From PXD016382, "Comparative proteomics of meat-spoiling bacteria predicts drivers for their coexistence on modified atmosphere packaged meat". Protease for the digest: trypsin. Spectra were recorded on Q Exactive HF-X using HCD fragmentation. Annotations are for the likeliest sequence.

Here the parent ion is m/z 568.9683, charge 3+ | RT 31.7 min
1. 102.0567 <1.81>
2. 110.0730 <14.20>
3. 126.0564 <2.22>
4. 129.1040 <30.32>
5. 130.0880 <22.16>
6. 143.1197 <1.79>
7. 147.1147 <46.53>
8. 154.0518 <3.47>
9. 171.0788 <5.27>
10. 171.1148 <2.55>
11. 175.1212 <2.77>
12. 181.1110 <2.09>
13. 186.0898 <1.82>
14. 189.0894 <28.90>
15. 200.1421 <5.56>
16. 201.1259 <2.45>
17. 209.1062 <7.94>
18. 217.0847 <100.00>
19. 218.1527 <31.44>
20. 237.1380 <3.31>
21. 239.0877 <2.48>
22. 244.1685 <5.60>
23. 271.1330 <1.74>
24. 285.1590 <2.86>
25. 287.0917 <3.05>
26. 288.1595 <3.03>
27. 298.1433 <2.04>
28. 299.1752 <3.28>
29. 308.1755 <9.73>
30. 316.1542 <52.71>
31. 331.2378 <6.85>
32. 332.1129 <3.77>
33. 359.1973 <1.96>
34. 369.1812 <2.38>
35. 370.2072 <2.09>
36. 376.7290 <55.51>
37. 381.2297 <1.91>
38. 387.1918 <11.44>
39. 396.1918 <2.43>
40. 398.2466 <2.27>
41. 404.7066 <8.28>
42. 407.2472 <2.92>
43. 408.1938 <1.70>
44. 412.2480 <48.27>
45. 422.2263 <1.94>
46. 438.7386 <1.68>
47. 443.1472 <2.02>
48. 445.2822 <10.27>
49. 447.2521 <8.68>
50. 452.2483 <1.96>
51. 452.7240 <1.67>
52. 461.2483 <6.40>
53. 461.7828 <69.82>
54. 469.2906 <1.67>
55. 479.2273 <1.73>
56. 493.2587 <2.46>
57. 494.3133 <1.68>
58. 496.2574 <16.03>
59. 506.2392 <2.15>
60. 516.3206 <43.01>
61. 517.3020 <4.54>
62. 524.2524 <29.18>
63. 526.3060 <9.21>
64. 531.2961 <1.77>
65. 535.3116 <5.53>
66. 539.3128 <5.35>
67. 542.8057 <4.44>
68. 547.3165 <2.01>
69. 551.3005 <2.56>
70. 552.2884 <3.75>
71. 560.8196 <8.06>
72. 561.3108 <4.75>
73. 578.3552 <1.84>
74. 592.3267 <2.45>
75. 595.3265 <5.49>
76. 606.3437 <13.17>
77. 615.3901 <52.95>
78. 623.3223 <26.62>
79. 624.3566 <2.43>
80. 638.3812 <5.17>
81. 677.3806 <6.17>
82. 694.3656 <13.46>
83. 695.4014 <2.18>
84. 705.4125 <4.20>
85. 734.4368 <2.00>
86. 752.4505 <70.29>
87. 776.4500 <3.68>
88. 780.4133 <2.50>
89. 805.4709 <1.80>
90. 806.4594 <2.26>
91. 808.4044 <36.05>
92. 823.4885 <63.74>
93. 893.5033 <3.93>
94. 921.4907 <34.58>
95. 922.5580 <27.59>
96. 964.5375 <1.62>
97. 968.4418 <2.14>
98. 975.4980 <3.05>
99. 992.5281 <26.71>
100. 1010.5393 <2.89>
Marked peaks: no ion series assigned
Peptide call: unidentified
Measured neutral mass: 1703.883 Da